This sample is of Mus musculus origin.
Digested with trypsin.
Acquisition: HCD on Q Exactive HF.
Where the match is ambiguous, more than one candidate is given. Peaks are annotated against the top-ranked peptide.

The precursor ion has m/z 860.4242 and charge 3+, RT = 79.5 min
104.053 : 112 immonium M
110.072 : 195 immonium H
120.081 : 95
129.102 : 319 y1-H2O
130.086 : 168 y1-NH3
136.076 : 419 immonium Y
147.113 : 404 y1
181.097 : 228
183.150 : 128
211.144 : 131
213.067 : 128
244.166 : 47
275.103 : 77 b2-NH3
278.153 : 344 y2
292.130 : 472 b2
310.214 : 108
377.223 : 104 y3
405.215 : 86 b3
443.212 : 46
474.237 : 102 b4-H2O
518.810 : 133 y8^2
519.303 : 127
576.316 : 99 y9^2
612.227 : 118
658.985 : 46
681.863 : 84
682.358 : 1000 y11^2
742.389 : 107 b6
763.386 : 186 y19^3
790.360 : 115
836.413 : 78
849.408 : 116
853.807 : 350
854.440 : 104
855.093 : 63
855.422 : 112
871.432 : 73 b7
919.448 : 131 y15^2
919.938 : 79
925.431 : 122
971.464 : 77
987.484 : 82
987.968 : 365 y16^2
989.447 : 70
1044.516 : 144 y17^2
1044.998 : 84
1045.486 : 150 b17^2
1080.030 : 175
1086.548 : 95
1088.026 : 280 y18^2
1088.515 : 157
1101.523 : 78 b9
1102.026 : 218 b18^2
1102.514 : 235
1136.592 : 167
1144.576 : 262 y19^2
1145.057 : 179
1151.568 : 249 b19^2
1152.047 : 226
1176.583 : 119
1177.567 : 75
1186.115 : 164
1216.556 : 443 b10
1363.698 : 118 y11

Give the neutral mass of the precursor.
Neutral mass: 2578.251 Da; formula: (m/z − 1.00728) × 3.

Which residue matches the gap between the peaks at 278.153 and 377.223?
That is a gap of 99.070, so it matches valine (V) (residue mass 99.068).

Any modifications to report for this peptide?
Yes. Present: deamidation on N12.

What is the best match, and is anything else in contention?
YQLSIHETEDPN[Deamidated]DNRYLLVMK
Confidence: high
Next best: YQLSIHETEDPNDN[Deamidated]RYLLVMK (very low)